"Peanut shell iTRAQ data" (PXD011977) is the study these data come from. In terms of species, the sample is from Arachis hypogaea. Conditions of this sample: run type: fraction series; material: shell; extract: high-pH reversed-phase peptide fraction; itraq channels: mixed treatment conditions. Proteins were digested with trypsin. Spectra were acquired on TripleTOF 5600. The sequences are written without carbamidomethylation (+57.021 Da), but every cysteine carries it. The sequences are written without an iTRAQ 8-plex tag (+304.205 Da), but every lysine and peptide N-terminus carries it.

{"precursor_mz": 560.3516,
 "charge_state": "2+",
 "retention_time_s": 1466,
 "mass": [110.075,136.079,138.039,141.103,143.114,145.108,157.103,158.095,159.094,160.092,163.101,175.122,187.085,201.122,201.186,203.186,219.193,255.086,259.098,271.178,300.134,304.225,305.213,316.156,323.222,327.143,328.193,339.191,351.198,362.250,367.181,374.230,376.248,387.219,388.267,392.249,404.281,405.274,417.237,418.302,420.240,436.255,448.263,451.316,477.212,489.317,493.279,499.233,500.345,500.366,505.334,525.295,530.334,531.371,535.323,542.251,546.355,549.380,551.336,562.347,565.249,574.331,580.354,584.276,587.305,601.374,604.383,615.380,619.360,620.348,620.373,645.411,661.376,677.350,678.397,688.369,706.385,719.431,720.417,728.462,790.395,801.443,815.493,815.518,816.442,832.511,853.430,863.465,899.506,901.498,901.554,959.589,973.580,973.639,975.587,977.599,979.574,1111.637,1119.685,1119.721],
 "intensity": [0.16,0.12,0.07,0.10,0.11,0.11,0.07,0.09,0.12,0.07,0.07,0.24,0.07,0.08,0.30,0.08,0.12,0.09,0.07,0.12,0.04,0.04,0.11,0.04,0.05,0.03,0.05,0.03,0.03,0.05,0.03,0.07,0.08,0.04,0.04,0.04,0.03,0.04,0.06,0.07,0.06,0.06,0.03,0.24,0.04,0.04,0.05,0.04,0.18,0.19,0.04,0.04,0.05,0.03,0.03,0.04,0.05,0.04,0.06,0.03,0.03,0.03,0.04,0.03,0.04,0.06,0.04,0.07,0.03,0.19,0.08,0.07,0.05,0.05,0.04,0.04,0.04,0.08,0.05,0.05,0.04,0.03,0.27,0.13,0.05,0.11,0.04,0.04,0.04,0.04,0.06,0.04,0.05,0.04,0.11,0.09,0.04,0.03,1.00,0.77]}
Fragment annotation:
175.12,y1 +R
500.37,y4 +VIL
615.38,y5 +D
728.46,y6 +L
392.25,b1 +S
505.33,b2 +L
620.35,b3 +D
719.43,b4 +V
832.51,b5 +I
158.10,y1-NH3
271.18,y2-NH3
305.21,tag ion
Likeliest peptide: SLDVILR
Confidence in the match: 0.90
Modifications: only the fixed ones | Theoretical neutral mass: 1118.6966 Da | Cleavages seen: 6 of 6 | Order not shown by the fragments: none